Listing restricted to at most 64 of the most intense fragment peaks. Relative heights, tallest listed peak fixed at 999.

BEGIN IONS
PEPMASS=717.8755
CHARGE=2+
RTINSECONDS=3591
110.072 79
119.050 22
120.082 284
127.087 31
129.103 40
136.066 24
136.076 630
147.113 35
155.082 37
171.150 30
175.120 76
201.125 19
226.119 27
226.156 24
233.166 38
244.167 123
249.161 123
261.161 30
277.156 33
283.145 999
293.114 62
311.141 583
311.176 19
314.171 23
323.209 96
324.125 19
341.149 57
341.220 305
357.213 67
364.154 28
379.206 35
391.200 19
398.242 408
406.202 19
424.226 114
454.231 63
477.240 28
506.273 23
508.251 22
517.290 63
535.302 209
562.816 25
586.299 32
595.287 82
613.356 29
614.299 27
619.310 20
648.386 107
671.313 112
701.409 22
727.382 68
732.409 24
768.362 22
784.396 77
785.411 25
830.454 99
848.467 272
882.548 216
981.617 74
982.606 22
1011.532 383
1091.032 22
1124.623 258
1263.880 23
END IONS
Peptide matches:
1) YFLYEALHGPPK (99%)
Mods: none
Mass error: +1.5 ppm
Share of listed intensity explained: 79%
Organism: Homo sapiens
Observed mass: 1433.736 Da
Residues whose order the peaks leave open: Y1-F2, E5-A6
Matched peaks: imm. H at 110.072, imm. F at 120.082, internal-GP-28 at 127.087, y1-18 at 129.103, imm. Y at 136.076, y1 at 147.113, internal-GP at 155.082, y2-18 at 226.156, internal-FL-28 at 233.166, y2 at 244.167, internal-LY-28 at 249.161, internal-FL at 261.161, internal-LY at 277.156, a2 at 283.145, internal-YE at 293.114, b2 at 311.141, internal-EAL at 314.171, y3-18 at 323.209, y3 at 341.220, internal-YEA at 364.154, y4 at 398.242, internal-LYE at 406.202, b3 at 424.226, internal-LYEA at 477.240, y9^2 at 506.273, y5 at 535.302, y10^2 at 562.816, y6 at 648.386, y8-18 at 830.454, y8 at 848.467, y9 at 1011.532, y10 at 1124.623

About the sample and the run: Sample organism: Homo sapiens. Fragmentation mode: HCD.